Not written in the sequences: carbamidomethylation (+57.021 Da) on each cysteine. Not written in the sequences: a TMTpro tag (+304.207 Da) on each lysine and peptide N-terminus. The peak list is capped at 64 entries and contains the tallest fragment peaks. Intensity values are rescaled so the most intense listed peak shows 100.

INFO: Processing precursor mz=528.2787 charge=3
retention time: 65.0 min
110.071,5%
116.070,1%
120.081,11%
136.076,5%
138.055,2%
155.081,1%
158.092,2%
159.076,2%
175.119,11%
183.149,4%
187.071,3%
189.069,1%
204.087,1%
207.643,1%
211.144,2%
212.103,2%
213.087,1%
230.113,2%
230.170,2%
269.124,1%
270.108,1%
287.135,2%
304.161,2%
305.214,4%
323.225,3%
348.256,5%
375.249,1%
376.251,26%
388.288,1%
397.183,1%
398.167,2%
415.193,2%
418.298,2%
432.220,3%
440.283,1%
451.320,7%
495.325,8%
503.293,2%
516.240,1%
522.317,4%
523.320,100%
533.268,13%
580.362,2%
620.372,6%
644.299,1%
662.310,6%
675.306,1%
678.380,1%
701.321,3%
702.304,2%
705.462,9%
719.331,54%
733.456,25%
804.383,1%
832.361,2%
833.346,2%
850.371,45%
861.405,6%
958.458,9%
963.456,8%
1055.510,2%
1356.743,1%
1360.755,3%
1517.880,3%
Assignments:
y1: 175.119
y2: 304.161
y3: 432.220
y4: 533.268
y5: 662.310
y6: 719.331
y7: 850.371
y8: 963.456
b1: 376.251
b2: 523.320
b3: 620.372
b4: 733.456
y1-NH3: 158.092
y2-NH3: 287.135
y3-NH3: 415.193
y4-NH3: 516.240
y5-H2O: 644.299
y6-H2O: 701.321
y6-NH3: 702.304
y7-H2O: 832.361
y7-NH3: 833.346
a1: 348.256
a2: 495.325
a4: 705.462
int(GE-CO): 159.076
int(PL-CO): 183.149
int(GE): 187.071
int(MG): 189.069
int(PL): 211.144
int(TQ-H2O): 212.103
int(TQ): 230.113
imm F: 120.081
cleaved tag: 305.214
Likeliest peptide: AFPLMGETQER
Confidence: secure, 99%
PTMs: only the fixed ones; Formula: C63[13C]7H112N16[15N]2O21S; Monoisotopic mass: 1581.8146 Da; Backbone bonds with an ion: 10 of 10; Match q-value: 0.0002; Protein's organism: Rattus norvegicus; Residues the ladder does not order: none

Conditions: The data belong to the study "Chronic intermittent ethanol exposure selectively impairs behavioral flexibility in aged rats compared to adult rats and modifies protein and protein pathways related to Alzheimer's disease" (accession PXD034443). The sample was prepared from Rattus norvegicus. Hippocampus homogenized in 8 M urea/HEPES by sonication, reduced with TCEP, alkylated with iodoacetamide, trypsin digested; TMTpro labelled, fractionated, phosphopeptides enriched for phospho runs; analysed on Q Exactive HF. Recorded for this sample: material: hippocampus; time: aged (70 weeks old at start); tmt mix: ethanol gavage and water gavage rats; fraction: 17. The peptides result from digestion with trypsin. Instrument used: Q Exactive HF.